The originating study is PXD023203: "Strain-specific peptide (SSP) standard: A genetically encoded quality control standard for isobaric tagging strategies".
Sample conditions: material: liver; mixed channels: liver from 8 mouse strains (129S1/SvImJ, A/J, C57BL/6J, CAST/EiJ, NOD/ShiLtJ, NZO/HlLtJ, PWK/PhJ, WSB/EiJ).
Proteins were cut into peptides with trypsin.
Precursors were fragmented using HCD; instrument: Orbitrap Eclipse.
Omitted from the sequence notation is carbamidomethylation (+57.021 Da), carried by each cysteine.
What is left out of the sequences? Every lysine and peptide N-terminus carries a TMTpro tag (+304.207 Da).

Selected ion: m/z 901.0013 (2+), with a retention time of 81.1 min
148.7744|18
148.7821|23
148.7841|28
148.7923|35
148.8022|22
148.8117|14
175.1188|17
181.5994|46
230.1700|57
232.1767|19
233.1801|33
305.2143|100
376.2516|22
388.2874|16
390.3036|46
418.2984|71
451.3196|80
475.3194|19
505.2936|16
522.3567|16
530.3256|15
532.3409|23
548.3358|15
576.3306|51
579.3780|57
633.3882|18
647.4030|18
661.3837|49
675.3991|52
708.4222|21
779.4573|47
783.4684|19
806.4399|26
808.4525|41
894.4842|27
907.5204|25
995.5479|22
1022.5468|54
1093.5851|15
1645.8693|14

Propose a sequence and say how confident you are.
IGGEFVDAEGAK, confident, 99%

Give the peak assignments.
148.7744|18 [unassigned]
148.7821|23 [unassigned]
148.7841|28 [unassigned]
148.7923|35 [unassigned]
148.8022|22 [unassigned]
148.8117|14 [unassigned]
175.1188|17 [unassigned]
181.5994|46 [unassigned]
230.1700|57 [unassigned]
232.1767|19 [unassigned]
233.1801|33 [unassigned]
305.2143|100 [whole tag]
376.2516|22 [unassigned]
388.2874|16 [unassigned]
390.3036|46 [a1]
418.2984|71 [b1]
451.3196|80 [y1]
475.3194|19 [b2]
505.2936|16 [unassigned]
522.3567|16 [y2]
530.3256|15 [unassigned]
532.3409|23 [b3]
548.3358|15 [unassigned]
576.3306|51 [unassigned]
579.3780|57 [y3]
633.3882|18 [a4]
647.4030|18 [unassigned]
661.3837|49 [b4]
675.3991|52 [unassigned]
708.4222|21 [y4]
779.4573|47 [y5]
783.4684|19 [unassigned]
806.4399|26 [unassigned]
808.4525|41 [b5]
894.4842|27 [y6]
907.5204|25 [b6]
995.5479|22 [unassigned]
1022.5468|54 [b7]
1093.5851|15 [b8]
1645.8693|14 [unassigned]

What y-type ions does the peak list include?
y1, y2, y3, y4, y5 and y6.

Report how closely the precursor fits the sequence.
The calculated m/z equals 901.0030; accordingly, the error equals -1.9 ppm.